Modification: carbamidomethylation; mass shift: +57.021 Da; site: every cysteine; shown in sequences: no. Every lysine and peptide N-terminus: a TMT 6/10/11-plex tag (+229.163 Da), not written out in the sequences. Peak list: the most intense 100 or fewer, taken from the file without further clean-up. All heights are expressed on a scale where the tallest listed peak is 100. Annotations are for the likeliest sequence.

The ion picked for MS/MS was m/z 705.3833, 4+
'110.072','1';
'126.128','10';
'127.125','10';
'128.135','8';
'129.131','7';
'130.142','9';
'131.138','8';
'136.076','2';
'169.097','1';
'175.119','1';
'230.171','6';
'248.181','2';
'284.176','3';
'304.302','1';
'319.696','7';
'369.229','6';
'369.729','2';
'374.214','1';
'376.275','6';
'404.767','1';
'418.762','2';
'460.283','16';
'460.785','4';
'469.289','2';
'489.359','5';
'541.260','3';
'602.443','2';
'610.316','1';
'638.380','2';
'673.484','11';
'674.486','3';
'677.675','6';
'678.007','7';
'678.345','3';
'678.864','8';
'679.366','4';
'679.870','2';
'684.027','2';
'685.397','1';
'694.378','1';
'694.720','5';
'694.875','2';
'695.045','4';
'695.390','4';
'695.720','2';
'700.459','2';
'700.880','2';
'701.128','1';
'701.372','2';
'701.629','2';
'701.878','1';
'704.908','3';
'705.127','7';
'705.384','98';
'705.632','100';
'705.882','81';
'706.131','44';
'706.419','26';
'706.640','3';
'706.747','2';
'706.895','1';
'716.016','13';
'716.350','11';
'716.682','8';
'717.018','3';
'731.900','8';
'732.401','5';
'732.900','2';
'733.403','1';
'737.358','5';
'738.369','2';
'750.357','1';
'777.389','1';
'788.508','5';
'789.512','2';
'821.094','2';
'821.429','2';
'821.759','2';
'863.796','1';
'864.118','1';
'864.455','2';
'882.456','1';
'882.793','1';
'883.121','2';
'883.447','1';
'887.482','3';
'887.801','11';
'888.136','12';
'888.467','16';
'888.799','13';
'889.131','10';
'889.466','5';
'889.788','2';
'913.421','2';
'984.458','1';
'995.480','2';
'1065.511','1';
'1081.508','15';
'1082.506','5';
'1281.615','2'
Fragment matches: y1 at 376.275, y2 at 489.359, y3 at 602.443, y4 at 673.484, y5 at 788.508, y11++ at 731.900, y14+++ at 694.720, y17+++ at 821.094, b4 at 737.358, b7++ at 678.864, b11+++ at 610.316, b13+++ at 677.675, b14+++ at 716.016, b16+++ at 777.389, parent-H2O++++ at 700.880, parent-NH3++++ at 701.128, parent++++ at 705.384, immonium Y at 136.076, cleaved tag at 230.171, reporter ion at 126.128, reporter ion at 127.125, reporter ion at 128.135, reporter ion at 129.131, reporter ion at 130.142, reporter ion at 131.138, y4 isotope at 674.486, b13+++ isotope at 678.007, b13+++ 2nd isotope at 678.345, b7++ isotope at 679.366, b7++ 2nd isotope at 679.870, parent++++ isotope at 705.632, parent++++ 2nd isotope at 705.882, parent++++ 3rd isotope at 706.131, b14+++ isotope at 716.350, b14+++ 2nd isotope at 716.682, b14+++ 3rd isotope at 717.018, y11++ isotope at 732.401, y11++ 2nd isotope at 732.900, y11++ 3rd isotope at 733.403, y5 isotope at 789.512, y17+++ isotope at 821.429, y17+++ 2nd isotope at 821.759
Best candidate: QTYDKFDANMRSDDALLK, almost certain
Chemical formula: C115[13C]12H203N28[15N]3O38S | Calculated mass: 2817.4940 Da | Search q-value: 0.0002

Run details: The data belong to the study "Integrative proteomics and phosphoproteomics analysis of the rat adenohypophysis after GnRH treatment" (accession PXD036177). Biological source: Rattus norvegicus. The sample: material: adenohypophysis; multiplexed conditions: negative control and GnRH (gonadorelin) treated. Enzymatic digestion was performed using trypsin. Precursors were fragmented using HCD; instrument: Q Exactive HF.